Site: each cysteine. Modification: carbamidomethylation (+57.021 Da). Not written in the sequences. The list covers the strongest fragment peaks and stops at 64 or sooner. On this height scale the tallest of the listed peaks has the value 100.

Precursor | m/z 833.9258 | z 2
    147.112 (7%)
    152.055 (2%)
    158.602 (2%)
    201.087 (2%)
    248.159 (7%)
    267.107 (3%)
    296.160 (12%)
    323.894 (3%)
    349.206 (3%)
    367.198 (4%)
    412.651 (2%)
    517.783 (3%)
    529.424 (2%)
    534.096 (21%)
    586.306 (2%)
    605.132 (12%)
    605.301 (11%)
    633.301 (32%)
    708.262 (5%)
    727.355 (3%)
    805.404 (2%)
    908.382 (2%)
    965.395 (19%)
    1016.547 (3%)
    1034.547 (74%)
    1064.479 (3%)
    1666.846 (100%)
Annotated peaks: 147.112 y1, 248.159 y2, 349.206 y3, 727.355 y7, 1034.547 y10, 517.783 y10^2+, 586.306 y11^2+, 296.160 b3, 367.198 b4, 633.301 b6, 605.301 a6, 1666.846 precursor, 201.087 internal AE, 267.107 internal EH
Candidates:
- (-17.03)-QALAEHPPLAGSYTTK, probability 99%
Molecular formula: C75H115N19O24 | Monoisotopic mass: 1665.8362 Da | Cleavages seen: 8 of 15 | Species: Caenorhabditis elegans | Measured neutral mass: 1665.837 Da

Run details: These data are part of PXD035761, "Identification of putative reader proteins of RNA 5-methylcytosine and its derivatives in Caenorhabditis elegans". The material is from Caenorhabditis elegans. Sample conditions: material: whole worm lysate, RNA bait pulldown; time: gravid adult; medium: NGM plates with E. coli HB101. Proteins were proteolysed with trypsin. Which instrument? Q Exactive. Fragments with a clear isotope pattern were recalculated as singly charged ions.